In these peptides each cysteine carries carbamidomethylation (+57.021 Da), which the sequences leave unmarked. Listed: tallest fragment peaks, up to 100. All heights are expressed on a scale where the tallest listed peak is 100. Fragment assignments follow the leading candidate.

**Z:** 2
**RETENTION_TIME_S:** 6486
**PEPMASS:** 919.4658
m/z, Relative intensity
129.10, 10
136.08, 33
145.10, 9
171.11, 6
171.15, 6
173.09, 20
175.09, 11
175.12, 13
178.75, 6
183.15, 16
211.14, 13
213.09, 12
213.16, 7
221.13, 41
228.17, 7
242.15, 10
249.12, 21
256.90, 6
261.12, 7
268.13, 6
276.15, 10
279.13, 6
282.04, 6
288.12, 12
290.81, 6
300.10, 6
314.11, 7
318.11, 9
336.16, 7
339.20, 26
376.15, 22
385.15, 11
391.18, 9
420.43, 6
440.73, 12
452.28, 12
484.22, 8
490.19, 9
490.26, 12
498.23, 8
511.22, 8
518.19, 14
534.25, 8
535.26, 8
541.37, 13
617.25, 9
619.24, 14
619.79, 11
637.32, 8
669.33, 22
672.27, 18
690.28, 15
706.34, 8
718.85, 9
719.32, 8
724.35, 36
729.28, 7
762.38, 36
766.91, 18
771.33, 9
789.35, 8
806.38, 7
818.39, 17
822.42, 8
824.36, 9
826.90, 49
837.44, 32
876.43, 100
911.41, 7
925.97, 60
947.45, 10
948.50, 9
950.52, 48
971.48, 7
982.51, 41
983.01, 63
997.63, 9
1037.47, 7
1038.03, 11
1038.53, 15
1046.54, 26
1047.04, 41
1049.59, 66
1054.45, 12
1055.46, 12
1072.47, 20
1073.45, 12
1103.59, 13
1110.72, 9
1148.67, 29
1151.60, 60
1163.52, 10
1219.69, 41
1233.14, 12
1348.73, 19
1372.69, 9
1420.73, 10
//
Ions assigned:
276.15,y2
391.18,y3
490.26,y4
637.32,y5
724.35,y6
837.44,y7
950.52,y8
1049.59,y9
1148.67,y10
1219.69,y11
1348.73,y12
173.09,b2
288.12,b3
490.19,b4
619.24,b5
690.28,b6
789.35,b7
129.10,y1-H2O
706.34,y6-H2O
766.91,y13-H2O 2+
672.27,b6-H2O
771.33,b7-H2O
145.10,a2
518.19,int(ADW[+15.9949]E)
Top candidate: TADW[+15.9949]EAVVLISFVDEK
Confidence: fairly confident
Mods: oxidation on W4 | Theoretical neutral mass: 1836.9145 Da | Explained intensity: 29% | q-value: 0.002 | From protein: 5'-3' exoribonuclease 1 (XRN1, P22147) | Protein positions: 635-650 | Protein's organism: Saccharomyces cerevisiae

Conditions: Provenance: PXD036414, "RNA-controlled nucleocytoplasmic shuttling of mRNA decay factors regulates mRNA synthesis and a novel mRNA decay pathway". This sample is of Saccharomyces cerevisiae origin. Sample details: treatment: anti-FLAG pull-down (bait Xrn1-FLAG); extract: SDS-PAGE in-gel tryptic digest. The protease used was trypsin. MS2 spectra: HCD, acquired on Q Exactive.